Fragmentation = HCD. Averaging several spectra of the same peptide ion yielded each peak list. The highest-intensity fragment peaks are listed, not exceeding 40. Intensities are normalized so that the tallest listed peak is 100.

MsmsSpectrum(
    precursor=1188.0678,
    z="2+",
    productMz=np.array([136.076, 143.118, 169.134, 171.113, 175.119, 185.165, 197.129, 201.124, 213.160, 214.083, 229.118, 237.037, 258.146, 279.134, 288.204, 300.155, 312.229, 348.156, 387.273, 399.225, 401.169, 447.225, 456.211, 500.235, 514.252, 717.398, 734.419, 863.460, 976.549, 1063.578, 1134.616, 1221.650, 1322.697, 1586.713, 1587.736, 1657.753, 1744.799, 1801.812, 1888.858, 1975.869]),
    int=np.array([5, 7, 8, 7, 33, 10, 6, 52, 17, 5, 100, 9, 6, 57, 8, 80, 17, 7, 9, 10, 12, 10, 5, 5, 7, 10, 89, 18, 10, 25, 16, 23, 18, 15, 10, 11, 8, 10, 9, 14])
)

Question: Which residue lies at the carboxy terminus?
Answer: It is arginine (R).

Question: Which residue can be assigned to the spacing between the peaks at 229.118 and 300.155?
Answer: The gap equals 71.037 and corresponds to alanine (A), which has a residue mass of 71.037.

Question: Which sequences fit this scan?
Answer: DLAVSSGSAC(+162.05)TSASLEPSYVLR
Posterior probability: 0.99
Lower-ranked matches: nothing close

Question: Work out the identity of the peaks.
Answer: 136.076 imm Y; 143.118 AV-CO internal; 171.113 AV internal; 175.119 y1; 185.165 VL-CO internal; 201.124 a2; 213.160 VL internal; 229.118 b2; 258.146 AVS internal; 288.204 y2; 300.155 b3; 348.156 PSY internal; 387.273 y3; 399.225 b4; 447.225 PSYV internal; 717.398 y6-NH3; 734.419 y6; 863.460 y7; 976.549 y8; 1063.578 y9; 1134.616 y10; 1221.650 y11; 1322.697 y12